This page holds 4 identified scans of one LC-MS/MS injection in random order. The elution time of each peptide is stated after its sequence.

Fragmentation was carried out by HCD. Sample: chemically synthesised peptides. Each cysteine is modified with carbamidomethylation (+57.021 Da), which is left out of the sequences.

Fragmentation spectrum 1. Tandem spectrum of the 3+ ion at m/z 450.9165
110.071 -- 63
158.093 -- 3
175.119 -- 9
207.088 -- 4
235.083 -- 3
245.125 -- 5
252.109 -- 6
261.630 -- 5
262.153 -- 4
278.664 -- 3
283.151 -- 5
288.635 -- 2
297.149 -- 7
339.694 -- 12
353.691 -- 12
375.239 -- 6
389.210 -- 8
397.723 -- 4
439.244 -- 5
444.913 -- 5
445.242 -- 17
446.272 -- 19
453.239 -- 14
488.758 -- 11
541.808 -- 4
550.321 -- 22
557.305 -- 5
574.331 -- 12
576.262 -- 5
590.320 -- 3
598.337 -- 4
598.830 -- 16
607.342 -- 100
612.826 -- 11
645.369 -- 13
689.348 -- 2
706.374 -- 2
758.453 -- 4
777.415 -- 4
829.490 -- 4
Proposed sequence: HNNRALAQALSR, 0.99
Ion assignments: 175.119 (y1+), 262.153 (y2+), 375.239 (y3+), 446.272 (y4+), 574.331 (y5+), 645.369 (y6+), 758.453 (y7+), 829.490 (y8+), 550.321 (y10++), 607.342 (y11++), 252.109 (b2+), 261.630 (b4++), 297.149 (b5++), 706.374 (b6+), 353.691 (b6++), 777.415 (b7+), 389.210 (b7++), 453.239 (b8++), 488.758 (b9++), 158.093 (y1-NH3+), 245.125 (y2-NH3+), 557.305 (y5-NH3+), 278.664 (y5-H2O++), 541.808 (y10-NH3++), 598.337 (y11-H2O++), 598.830 (y11-NH3++), 235.083 (b2-NH3+), 576.262 (b5-NH3+), 288.635 (b5-NH3++), 689.348 (b6-NH3+), 444.913 (precursor-H2O+++), 445.242 (precursor-NH3+++), 110.071 (imm(H))
Elution time: 19.5 minutes

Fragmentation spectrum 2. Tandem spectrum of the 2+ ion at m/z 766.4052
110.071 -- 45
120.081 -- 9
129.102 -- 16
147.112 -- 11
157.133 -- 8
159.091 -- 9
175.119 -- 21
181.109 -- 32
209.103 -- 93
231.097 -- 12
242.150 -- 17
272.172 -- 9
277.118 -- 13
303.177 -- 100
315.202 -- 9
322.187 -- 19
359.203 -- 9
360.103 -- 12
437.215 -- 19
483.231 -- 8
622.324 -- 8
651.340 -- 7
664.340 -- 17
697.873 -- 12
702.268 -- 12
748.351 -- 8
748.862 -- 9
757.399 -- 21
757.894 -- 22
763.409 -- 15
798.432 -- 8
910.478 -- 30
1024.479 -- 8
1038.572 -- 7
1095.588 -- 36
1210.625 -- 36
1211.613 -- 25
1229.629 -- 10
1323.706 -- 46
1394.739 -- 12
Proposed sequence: HAIDGKFVFVDQR, 0.99
Ion assignments: 175.119 (y1+), 303.177 (y2+), 664.340 (y5+), 763.409 (y6+), 910.478 (y7+), 1038.572 (y8+), 1095.588 (y9+), 1210.625 (y10+), 1323.706 (y11+), 1394.739 (y12+), 697.873 (y12++), 209.103 (b2+), 322.187 (b3+), 437.215 (b4+), 1229.629 (b11+), 1211.613 (b11-H2O+), 181.109 (a2+), 757.399 (precursor-H2O++), 757.894 (precursor-NH3++), 110.071 (imm(H)), 120.081 (imm(F))
Elution time: 31.1 minutes

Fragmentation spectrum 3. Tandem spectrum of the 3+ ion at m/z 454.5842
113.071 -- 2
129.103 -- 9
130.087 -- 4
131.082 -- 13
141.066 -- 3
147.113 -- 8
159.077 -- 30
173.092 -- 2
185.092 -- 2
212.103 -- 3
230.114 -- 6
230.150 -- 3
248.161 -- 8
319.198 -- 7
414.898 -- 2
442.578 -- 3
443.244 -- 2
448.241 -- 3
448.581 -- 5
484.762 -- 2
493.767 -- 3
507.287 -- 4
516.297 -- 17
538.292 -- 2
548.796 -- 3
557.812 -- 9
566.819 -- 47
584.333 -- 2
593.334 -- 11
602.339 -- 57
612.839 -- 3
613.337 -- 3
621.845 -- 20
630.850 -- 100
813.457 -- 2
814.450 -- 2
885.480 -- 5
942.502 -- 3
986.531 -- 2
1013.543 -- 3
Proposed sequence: TGATGERLKEATK, 0.99
Ion assignments: 147.113 (y1+), 248.161 (y2+), 319.198 (y3+), 448.241 (y4+), 516.297 (y9++), 566.819 (y10++), 602.339 (y11++), 630.850 (y12++), 159.077 (b2+), 230.114 (b3+), 129.103 (y1-H2O+), 130.087 (y1-NH3+), 230.150 (y2-H2O+), 507.287 (y9-H2O++), 557.812 (y10-H2O++), 593.334 (y11-H2O++), 621.845 (y12-H2O++), 141.066 (b2-H2O+), 212.103 (b3-H2O+), 548.796 (b11-H2O++), 131.082 (a2+), 448.581 (precursor-H2O+++), 173.092 (int. AT)
Elution time: 12.2 minutes

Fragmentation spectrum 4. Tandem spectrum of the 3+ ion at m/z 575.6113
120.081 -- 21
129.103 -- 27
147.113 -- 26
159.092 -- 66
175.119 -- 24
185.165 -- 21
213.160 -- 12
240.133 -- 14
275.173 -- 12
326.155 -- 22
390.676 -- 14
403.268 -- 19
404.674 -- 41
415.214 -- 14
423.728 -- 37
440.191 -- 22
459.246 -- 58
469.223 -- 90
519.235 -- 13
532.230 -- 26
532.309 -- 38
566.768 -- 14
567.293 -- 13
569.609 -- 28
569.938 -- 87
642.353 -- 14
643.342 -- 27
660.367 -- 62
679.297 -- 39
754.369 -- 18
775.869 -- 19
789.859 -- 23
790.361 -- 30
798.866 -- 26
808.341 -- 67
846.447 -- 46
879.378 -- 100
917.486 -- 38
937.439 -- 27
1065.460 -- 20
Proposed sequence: CRQSFEAWQEKQK, 0.99
Ion assignments: 147.113 (y1+), 275.173 (y2+), 403.268 (y3+), 532.309 (y4+), 660.367 (y5+), 846.447 (y6+), 423.728 (y6++), 917.486 (y7+), 459.246 (y7++), 532.230 (b4+), 679.297 (b5+), 808.341 (b6+), 404.674 (b6++), 879.378 (b7+), 440.191 (b7++), 1065.460 (b8+), 789.859 (b12++), 129.103 (y1-H2O+), 642.353 (y5-H2O+), 643.342 (y5-NH3+), 415.214 (y6-NH3++), 569.609 (precursor-H2O+++), 569.938 (precursor-NH3+++), 120.081 (imm(F)), 159.092 (imm(W)), 790.361 (b12++ isotope)
Elution time: 20.8 minutes